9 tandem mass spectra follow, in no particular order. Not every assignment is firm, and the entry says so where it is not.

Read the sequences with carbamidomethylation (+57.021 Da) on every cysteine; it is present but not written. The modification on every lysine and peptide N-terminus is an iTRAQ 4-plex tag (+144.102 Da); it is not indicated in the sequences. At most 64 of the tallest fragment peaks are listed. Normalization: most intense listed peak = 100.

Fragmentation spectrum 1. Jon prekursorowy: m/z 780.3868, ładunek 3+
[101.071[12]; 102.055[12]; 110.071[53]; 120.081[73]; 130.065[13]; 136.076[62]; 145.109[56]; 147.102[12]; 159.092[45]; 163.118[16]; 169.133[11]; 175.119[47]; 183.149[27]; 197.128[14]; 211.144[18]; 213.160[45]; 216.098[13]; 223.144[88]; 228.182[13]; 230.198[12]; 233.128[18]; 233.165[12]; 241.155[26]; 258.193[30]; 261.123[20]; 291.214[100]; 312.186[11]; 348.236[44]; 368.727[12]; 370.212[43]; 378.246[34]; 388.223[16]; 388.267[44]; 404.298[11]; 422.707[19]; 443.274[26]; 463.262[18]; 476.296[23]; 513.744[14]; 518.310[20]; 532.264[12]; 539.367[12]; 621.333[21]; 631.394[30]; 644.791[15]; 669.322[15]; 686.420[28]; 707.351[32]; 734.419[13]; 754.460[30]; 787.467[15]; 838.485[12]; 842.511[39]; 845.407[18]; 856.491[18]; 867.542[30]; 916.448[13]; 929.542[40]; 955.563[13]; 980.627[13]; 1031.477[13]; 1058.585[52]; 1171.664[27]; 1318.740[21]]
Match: SWNHLEDFDQIFWGQK at M+1, 40%; something else, 60%
Marked peaks:
291.21 → y1
120.08 → immonium F
145.11 → cleaved tag
110.07 → immonium H
159.09 → immonium W
476.30 → y3
644.79 → b9(2+)
669.32 → b4
513.74 → b7(2+)
101.07 → immonium Q
102.06 → immonium E
532.26 → b3

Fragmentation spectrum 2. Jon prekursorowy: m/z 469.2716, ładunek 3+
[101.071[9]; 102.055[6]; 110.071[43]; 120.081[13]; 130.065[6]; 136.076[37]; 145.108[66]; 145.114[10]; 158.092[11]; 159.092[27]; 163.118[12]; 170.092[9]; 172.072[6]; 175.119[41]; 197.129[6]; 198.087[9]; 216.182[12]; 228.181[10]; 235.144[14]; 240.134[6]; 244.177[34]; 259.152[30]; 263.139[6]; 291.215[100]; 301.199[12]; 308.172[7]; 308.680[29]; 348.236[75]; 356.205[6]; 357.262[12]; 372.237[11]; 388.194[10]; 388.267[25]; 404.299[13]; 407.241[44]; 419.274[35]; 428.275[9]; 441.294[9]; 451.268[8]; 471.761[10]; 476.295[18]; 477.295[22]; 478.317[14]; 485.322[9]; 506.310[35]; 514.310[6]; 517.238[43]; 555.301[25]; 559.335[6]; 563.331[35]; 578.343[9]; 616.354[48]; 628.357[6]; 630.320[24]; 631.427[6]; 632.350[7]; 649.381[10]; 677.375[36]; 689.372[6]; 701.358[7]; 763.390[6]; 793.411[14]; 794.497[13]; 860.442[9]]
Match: VYVGNLGT(-h2o)GAGK, 90%
Matched intensity: 53%
Marked peaks:
291.22 → y1
348.24 → y2
145.11 → cleaved tag
616.35 → y6
407.24 → b2
136.08 → immonium Y
677.38 → b5
563.33 → b4
419.27 → y3
506.31 → b3
244.18 → b1
308.68 → y6(2+)
476.30 → y4
478.32 → a3
235.14 → int YV-28
216.18 → a1
649.38 → a5
198.09 → int GT(-h2o)G
263.14 → int YV
172.07 → int GN
559.34 → y5

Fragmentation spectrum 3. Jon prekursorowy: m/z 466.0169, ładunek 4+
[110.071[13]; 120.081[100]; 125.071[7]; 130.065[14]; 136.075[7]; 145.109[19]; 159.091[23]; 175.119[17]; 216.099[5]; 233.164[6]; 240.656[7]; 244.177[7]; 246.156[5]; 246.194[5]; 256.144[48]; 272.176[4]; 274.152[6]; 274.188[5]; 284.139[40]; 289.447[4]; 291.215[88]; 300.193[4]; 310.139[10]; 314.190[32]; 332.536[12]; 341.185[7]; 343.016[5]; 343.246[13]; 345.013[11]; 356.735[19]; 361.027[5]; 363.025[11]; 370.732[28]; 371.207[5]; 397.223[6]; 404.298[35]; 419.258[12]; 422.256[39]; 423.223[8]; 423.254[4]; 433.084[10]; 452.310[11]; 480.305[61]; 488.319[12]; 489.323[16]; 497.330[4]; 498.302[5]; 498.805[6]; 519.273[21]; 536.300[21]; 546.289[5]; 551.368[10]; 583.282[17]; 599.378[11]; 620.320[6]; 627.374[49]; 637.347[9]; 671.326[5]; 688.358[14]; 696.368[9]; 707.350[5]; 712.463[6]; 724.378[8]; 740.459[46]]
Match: VVHFLPWISTNMK at M+1, 99%
Matched intensity: 70%
Marked peaks:
120.08 → immonium F
291.22 → y1
480.31 → b3
627.37 → b4
256.14 → int PW-28
740.46 → b5
284.14 → int PW
422.26 → y2
314.19 → b4(2+)
370.73 → b5(2+)
159.09 → immonium W
536.30 → y3
519.27 → y3-17
145.11 → cleaved tag
343.25 → b2
110.07 → immonium H
419.26 → b6(2+)
599.38 → a4
452.31 → a3
637.35 → y4
724.38 → y5
240.66 → b3(2+)
244.18 → b1
712.46 → a5
620.32 → y4-17
397.22 → int LPW
274.19 → y1-17
707.35 → y5-17
216.10 → int TN

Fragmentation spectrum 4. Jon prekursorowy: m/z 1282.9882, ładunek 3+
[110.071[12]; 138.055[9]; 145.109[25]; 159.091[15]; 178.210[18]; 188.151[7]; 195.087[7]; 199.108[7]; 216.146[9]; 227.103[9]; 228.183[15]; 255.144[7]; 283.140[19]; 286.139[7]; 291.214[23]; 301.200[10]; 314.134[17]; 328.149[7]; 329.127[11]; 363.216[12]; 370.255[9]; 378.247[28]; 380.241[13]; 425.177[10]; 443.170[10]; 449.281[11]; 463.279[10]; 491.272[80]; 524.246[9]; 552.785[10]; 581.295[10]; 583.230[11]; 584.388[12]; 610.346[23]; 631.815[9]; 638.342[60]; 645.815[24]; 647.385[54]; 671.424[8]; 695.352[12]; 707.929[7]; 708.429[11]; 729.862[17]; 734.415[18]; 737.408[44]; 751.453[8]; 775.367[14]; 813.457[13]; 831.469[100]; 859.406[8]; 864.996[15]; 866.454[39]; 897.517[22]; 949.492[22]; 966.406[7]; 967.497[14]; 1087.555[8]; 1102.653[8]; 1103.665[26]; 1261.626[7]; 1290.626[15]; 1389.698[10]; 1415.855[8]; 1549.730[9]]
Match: AFQFVETHGEVCPANWTPESPTIKPSPTASK at M+1, 95%; AFQFVETHGEVCPAN(deam)WTPESPTIKPSPTASK, 5%
Either deamidation, or the instrument picked a heavier isotope.
Matched intensity: 82%
Marked peaks for the leading candidate:
831.47 → y7
491.27 → b3
638.34 → b4
647.39 → y5
737.41 → b5
866.45 → b6
378.25 → y2
1103.67 → y8
145.11 → cleaved tag
645.82 → b10(2+)
291.21 → y1
610.35 → a4
949.49 → b7-18
283.14 → int PAN
734.42 → y6
314.13 → int PES
159.09 → immonium W
1290.63 → b10
967.50 → b7
775.37 → b12(2+)
813.46 → y7-18
110.07 → immonium H
695.35 → b11(2+)
584.39 → int PTIK
363.22 → b2
449.28 → y3
329.13 → int CPA
708.43 → y11(2+) iso1
581.30 → b9(2+)
463.28 → a3
552.79 → b8(2+)
443.17 → int CPAN
1389.70 → b11
425.18 → int ETHG
227.10 → int PE
216.15 → b1
1549.73 → b12
370.26 → int KP
751.45 → y12(2+)
859.41 → b14(2+)
188.15 → a1
199.11 → int TP
328.15 → int TPE
707.93 → y11(2+)
286.14 → int GEV
195.09 → int HG

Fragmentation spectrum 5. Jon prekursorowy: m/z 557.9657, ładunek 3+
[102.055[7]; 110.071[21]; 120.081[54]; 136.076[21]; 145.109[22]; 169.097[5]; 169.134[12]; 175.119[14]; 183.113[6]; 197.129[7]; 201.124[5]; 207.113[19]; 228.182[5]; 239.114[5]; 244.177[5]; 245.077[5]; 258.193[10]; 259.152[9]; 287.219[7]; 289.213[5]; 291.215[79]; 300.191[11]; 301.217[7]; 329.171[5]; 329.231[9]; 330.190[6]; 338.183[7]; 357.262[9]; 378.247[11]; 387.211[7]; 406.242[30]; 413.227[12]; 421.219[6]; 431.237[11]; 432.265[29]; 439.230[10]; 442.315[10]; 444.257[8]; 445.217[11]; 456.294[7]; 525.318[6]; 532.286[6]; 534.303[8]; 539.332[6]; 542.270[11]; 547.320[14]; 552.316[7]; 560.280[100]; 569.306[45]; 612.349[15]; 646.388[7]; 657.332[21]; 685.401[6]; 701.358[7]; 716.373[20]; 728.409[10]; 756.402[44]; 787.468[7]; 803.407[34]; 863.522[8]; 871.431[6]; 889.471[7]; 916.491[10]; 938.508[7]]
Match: NATEPVISFYDK, 99%
Matched intensity: 64%
Marked peaks:
560.28 → b4
291.22 → y1
120.08 → immonium F
569.31 → y3
756.40 → b6
803.41 → y5
406.24 → y2
145.11 → cleaved tag
657.33 → b5
136.08 → immonium Y
716.37 → y4
413.23 → b3-18
169.13 → int PV-28
431.24 → b3
300.19 → int VIS
542.27 → b4-18
728.41 → a6
916.49 → y6
259.15 → b1
938.51 → b8-18
102.06 → immonium E
197.13 → int PV
330.19 → b2
532.29 → a4
183.11 → int IS-18
201.12 → int IS

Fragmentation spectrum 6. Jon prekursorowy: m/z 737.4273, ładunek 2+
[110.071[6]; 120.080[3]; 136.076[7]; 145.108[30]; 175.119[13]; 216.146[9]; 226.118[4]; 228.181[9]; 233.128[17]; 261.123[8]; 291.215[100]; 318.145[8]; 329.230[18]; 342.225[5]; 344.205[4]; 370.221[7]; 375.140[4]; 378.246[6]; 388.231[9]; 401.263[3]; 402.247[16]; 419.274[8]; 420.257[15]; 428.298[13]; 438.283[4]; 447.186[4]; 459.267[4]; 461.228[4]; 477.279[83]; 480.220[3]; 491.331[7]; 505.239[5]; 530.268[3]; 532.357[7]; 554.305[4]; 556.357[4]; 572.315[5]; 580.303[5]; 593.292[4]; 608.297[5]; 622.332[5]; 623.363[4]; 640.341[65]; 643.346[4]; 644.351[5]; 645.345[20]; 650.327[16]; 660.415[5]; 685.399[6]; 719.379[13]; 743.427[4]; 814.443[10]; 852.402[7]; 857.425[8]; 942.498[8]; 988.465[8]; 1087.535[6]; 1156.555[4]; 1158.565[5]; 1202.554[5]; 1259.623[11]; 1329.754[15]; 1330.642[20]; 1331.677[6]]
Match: PQTTLEQLQK, 99%
Matched intensity: 29%
Marked peaks:
291.22 → y1
145.11 → cleaved tag
402.25 → y2-17
814.44 → b6
942.50 → b7
419.27 → y2
532.36 → y3
370.22 → b2
685.40 → b5
342.23 → a2
572.32 → b4
660.42 → y4
554.31 → b4-18
401.26 → y2-18

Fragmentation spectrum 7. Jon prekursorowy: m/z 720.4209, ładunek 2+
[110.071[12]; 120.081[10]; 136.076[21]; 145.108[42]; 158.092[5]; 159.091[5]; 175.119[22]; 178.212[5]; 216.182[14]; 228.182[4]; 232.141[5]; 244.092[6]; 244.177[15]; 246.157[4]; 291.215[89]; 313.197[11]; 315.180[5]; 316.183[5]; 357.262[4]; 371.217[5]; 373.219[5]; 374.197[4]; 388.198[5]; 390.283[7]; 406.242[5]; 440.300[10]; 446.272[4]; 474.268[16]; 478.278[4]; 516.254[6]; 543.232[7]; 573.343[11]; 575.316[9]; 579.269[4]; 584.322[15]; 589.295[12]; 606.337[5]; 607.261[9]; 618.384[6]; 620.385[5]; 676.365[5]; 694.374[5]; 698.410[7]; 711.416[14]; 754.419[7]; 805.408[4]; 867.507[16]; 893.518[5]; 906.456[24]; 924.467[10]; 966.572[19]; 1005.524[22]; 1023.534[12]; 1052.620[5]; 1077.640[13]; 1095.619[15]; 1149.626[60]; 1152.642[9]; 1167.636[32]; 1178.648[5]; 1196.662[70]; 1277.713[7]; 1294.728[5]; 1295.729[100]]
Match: not identified

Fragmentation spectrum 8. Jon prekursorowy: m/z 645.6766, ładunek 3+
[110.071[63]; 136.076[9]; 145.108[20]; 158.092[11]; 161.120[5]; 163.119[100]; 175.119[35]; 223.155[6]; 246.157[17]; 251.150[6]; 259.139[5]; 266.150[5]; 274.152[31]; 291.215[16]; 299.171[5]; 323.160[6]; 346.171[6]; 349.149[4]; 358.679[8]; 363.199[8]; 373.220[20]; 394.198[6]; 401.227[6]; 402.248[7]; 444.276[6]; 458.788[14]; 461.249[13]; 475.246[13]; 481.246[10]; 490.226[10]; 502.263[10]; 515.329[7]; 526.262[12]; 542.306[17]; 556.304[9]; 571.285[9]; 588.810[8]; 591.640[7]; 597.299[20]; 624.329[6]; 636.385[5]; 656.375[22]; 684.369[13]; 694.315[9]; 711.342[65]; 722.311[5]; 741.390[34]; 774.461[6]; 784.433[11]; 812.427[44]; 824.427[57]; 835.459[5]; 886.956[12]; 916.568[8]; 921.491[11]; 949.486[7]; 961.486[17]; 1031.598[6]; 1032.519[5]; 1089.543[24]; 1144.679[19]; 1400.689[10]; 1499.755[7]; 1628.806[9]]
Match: AAGGPM(ox)AAAVAAPSAGMTK at M+1, 35%; TVGLAERILQIM(ox)CDR, 5%; something else, 60%
The fragments do not clearly separate these candidates.
Marked peaks for the leading candidate:
824.43 → y17(2+)
145.11 → cleaved tag
291.22 → y1
401.23 → b4
835.46 → y7

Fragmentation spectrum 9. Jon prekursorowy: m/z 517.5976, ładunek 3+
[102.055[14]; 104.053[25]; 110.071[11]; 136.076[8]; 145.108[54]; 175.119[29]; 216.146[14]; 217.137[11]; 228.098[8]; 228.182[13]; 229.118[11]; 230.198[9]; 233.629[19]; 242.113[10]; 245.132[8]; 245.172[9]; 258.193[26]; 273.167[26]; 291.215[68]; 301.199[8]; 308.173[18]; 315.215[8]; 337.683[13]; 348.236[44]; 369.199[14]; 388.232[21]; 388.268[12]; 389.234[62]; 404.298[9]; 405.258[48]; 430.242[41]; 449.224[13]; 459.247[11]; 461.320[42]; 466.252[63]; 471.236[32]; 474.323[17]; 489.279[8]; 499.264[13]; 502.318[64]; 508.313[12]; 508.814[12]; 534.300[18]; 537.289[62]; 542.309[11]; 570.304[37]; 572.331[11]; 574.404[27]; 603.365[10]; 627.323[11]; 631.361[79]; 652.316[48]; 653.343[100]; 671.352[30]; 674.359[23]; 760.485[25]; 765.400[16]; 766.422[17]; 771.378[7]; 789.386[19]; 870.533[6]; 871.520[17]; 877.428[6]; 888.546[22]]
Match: LMIEMDGT(-h2o)ENK, 80%; LMIEMDGTE(-h2o)NK, 5%; something else, 15%
The peaks do not settle the modification site.
Marked peaks for the leading candidate:
631.36 → b4
291.22 → y1
502.32 → b3
389.23 → b2
145.11 → cleaved tag
405.26 → y2
258.19 → b1
104.05 → immonium M
674.36 → y5
388.23 → y2-17
789.39 → y6
534.30 → y3
474.32 → a3
102.06 → immonium E
337.68 → y5(2+)
603.37 → a4
230.20 → a1
771.38 → y6-18
877.43 → b6

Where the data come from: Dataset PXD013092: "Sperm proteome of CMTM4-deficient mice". The sample was prepared from Mus musculus. Conditions of this sample: material: sperm; itraq mix: Cmtm4 knockout and wild type. The digest was prepared with trypsin. MS used: Q Exactive.